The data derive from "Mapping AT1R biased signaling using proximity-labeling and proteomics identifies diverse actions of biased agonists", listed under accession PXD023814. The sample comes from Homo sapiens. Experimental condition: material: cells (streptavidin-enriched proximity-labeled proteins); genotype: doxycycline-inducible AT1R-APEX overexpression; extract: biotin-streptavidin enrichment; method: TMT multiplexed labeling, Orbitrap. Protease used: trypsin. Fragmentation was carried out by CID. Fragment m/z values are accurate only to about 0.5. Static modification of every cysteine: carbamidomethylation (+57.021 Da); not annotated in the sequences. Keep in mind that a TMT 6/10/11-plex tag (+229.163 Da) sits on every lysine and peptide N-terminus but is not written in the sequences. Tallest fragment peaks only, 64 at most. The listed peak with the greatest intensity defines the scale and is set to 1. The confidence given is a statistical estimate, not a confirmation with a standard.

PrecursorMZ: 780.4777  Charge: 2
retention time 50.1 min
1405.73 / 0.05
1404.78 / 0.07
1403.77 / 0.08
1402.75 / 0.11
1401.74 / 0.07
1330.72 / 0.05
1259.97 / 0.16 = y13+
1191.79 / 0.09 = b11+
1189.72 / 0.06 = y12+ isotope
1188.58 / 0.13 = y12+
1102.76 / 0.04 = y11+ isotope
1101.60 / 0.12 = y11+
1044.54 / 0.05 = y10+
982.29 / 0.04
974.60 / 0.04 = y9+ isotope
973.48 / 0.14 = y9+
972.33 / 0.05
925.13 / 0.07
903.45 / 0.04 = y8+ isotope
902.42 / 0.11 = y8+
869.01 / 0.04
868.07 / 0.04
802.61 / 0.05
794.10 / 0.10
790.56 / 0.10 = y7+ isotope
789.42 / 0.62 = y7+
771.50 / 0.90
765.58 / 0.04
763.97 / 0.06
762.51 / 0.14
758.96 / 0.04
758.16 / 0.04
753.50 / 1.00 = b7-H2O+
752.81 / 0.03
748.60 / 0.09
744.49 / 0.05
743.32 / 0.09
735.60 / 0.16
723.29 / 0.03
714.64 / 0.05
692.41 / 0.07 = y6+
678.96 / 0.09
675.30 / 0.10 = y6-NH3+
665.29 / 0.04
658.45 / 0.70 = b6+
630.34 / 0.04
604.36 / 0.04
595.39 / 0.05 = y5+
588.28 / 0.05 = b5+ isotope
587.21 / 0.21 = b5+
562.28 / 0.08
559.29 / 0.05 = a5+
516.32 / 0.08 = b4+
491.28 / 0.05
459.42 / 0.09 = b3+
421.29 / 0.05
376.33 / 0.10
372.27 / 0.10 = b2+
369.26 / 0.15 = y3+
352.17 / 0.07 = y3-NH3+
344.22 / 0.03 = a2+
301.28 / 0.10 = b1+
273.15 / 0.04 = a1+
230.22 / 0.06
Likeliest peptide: AASGAAIPPLIPPR
Conf.: very strong, 99%
Elemental formula: C69[13C]4H123N18[15N]O18
Precursor mass error: +0.7 ppm
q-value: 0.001
Taxon: Homo sapiens
Neutral mass: 1558.941 Da
Cleavage: one end was not made by the enzyme